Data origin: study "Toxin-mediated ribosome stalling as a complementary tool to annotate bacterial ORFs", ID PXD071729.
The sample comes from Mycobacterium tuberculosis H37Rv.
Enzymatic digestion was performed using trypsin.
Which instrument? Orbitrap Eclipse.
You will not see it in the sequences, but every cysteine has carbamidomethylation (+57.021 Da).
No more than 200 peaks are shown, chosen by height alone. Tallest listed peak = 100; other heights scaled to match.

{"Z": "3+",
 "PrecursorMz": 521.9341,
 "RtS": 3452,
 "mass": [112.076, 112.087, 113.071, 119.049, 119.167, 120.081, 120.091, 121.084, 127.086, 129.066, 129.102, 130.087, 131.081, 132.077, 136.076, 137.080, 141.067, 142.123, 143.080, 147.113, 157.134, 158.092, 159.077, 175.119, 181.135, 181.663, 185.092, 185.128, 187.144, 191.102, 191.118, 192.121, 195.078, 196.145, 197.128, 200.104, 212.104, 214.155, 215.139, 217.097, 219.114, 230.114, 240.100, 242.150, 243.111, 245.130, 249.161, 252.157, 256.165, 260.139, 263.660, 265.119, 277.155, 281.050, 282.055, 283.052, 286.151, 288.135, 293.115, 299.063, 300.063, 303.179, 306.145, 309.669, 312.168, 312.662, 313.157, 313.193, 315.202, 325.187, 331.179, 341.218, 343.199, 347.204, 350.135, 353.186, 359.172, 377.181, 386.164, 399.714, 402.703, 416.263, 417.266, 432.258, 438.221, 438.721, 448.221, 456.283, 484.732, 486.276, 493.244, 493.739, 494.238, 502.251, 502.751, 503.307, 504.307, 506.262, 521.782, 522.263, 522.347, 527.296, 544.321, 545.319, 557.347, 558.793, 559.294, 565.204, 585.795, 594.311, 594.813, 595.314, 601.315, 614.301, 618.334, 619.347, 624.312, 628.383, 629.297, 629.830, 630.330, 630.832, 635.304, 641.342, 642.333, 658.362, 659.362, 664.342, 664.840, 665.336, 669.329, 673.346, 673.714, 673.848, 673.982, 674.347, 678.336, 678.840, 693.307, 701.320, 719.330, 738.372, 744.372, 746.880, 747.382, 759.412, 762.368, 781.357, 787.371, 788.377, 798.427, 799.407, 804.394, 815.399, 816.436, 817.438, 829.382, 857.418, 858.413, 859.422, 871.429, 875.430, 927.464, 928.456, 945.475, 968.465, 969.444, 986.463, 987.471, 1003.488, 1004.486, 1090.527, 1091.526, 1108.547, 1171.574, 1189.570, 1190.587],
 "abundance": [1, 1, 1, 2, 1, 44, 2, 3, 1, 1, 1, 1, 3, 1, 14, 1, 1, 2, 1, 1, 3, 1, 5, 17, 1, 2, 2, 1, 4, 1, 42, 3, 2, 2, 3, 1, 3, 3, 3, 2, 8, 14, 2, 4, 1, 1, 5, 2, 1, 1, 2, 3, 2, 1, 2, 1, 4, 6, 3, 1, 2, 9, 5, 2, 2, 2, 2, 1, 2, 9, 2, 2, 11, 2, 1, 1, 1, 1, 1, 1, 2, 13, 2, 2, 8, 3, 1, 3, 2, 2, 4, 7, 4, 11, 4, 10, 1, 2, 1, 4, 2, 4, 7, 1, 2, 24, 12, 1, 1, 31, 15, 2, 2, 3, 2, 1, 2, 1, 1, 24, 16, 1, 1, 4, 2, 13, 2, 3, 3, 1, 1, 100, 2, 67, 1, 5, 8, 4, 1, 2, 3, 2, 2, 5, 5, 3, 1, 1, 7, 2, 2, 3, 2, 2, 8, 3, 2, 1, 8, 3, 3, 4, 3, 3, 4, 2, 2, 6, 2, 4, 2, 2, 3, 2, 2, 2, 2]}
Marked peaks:
175.119  y1
503.307  y4
252.157  y4²⁺
618.334  y5
309.669  y5²⁺
804.394  y7
402.703  y7²⁺
875.430  y8
438.221  y8²⁺
1003.488  y9
502.251  y9²⁺
558.793  y10²⁺
594.311  y11²⁺
629.830  y12²⁺
673.346  y13²⁺
746.880  y14²⁺
219.114  b2
306.145  b3
377.181  b4
448.221  b5
158.092  y1-NH3
486.276  y4-NH3
787.371  y7-NH3
857.418  y8-H2O
858.413  y8-NH3
986.463  y9-NH3
493.244  y9-H2O²⁺
493.739  y9-NH3²⁺
585.795  y11-NH3²⁺
664.342  y13-H2O²⁺
738.372  y14-NH3²⁺
288.135  b3-H2O
359.172  b4-H2O
799.407  b9-H2O
928.456  b10-H2O
191.118  a2
129.066  int(AG)
131.081  int(SA-CO)
141.067  int(SA-H2O)
143.080  int(AA)
157.134  int(AI-CO)
159.077  int(SA)
185.128  int(AI)
200.104  int(QA)
212.104  int(SAA-H2O)
214.155  int(IQ-CO)
230.114  int(SAA)
242.150  int(IQ)
256.165  int(AAI)
112.087  imm R-NH3
120.081  imm F
121.084  imm F M+1
192.121  a2 M+1
438.721  y8²⁺ M+1
494.238  y9-NH3²⁺ M+1
502.751  y9²⁺ M+1
504.307  y4 M+1
559.294  y10²⁺ M+1
594.813  y11²⁺ M+1
595.314  y11²⁺ M+2
630.330  y12²⁺ M+1
630.832  y12²⁺ M+2
664.840  y13-H2O²⁺ M+1
665.336  y13-H2O²⁺ M+2
673.848  y13²⁺ M+1
674.347  y13²⁺ M+2
747.382  y14²⁺ M+1
788.377  y7-NH3 M+1
859.422  y8-NH3 M+1
987.471  y9-NH3 M+1
1004.486  y9 M+1
Proposed sequence: AFSAAIQAGEDTARR
P(correct): 99%
Mods: none
Elemental formula: C65H106N22O23
Theoretical neutral mass: 1562.7801 Da
Intensity explained: 68%
Bond coverage: 11 of 14
Protein match: Uncharacterized protein Rv1899c (Rv1899c, P9WK29)
Taxon: Mycobacterium tuberculosis
Measured neutral mass: 1562.780 Da
Order not shown by the fragments: G9-E10, T12-R14
Another precursor seems to contribute: ITQIYEGTNQIQR, 3+, precursor 521.94. Ions: b2 215.139, y2 303.179, b3 343.199, y3 416.263, b4 456.283, y4 544.321, b5 619.347, y5 658.362, y6 759.412, y7 816.436, y8 945.475, y9 1108.547